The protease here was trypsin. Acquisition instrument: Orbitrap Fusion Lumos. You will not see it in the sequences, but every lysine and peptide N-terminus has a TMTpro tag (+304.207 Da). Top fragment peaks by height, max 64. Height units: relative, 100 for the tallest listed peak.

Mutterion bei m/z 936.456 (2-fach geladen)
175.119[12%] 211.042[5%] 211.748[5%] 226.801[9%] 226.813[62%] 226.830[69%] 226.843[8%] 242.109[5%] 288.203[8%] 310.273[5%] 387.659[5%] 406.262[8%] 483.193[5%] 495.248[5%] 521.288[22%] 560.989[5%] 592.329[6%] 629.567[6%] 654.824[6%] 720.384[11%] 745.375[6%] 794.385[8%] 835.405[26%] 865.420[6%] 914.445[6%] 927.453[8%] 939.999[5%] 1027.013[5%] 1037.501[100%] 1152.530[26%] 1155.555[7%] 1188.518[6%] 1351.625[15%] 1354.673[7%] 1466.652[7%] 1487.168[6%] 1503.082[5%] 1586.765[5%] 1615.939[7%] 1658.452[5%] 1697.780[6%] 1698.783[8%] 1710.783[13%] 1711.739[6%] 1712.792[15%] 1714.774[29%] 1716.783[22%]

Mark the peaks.
y(1)+ = 175.119, y(7)+ = 794.385, y(8)+ = 865.420, y(10)+ = 1037.501, y(11)+ = 1152.530, y(13)+ = 1351.625, y(14)+ = 1466.652, b(1)+ = 406.262, b(2)+ = 521.288, b(3)+ = 592.329, b(4)+ = 720.384, b(5)+ = 835.405, b(10)+ = 1354.673, b(14)+ = 1697.780, p-H2O++ = 927.453, b(14)+ isotope = 1698.783

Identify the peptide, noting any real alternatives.
TDAQN(deam)TAAYIGNGDR
Certainty: 0.99

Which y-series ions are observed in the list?
y1, y7, y8, y10, y11, y13 and y14.

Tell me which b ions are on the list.
b1, b2, b3, b4, b5, b10 and b14.

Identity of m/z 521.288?
The peak at m/z 521.288 comes from b(2)+, that is, the first 2 residues (TD), charge 1+.

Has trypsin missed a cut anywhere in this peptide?
No missed cleavages.